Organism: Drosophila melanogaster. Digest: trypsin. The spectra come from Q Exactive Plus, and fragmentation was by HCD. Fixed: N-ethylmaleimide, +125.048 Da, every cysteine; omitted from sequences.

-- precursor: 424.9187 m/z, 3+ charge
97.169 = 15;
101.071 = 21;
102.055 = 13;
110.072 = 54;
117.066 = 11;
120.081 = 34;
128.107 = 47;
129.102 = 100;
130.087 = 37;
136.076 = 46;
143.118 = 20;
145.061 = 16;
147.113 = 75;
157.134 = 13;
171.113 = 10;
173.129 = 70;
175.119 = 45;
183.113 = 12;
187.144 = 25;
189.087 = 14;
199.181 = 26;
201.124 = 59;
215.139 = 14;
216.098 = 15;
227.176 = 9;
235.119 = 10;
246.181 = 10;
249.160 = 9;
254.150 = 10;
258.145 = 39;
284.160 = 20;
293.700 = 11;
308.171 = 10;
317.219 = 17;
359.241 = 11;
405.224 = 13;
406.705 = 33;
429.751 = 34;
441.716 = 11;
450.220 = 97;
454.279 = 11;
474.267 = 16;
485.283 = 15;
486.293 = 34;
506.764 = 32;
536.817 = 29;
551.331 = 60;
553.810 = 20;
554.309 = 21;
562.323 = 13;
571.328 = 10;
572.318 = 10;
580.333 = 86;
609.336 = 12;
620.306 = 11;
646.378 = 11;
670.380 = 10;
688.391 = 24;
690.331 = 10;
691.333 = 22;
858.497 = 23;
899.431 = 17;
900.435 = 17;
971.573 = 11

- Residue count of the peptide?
  The peptide is 12 residues long.

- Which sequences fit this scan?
  ISTLGLHPHAVK
Probability: 99%

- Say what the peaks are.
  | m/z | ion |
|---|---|
| 110.07 | imm H |
| 129.10 | y(1)-H2O |
| 130.09 | y(1)-NH3 |
| 143.12 | LG-CO internal |
| 147.11 | y(1) |
| 171.11 | LG internal |
| 173.13 | a(2) |
| 183.11 | b(2)-H2O |
| 187.14 | TL-CO internal |
| 189.09 | ST internal |
| 201.12 | b(2) |
| 215.14 | TL internal |
| 235.12 | HP internal |
| 246.18 | y(2) |
| 284.16 | b(3)-H2O |
| 308.17 | GLH internal |
| 317.22 | y(3) |
| 405.22 | GLHP internal |
| 429.75 | y(8)++ |
| 454.28 | y(4) |
| 486.29 | y(9)++ |
| 536.82 | y(10)++ |
| 551.33 | y(5) |
| 571.33 | y(11)-H2O++ |
| 580.33 | y(11)++ |
| 688.39 | y(6) |
| 858.50 | y(8) |
| 971.57 | y(9) |
Probable second peptide in the scan: SGLISGGSHDLAR/3 at m/z 423.89, with b(2) 145.06, y(1) 175.12, b(3) 258.15, y(3) 359.24, y(4) 474.27, y(9) 899.43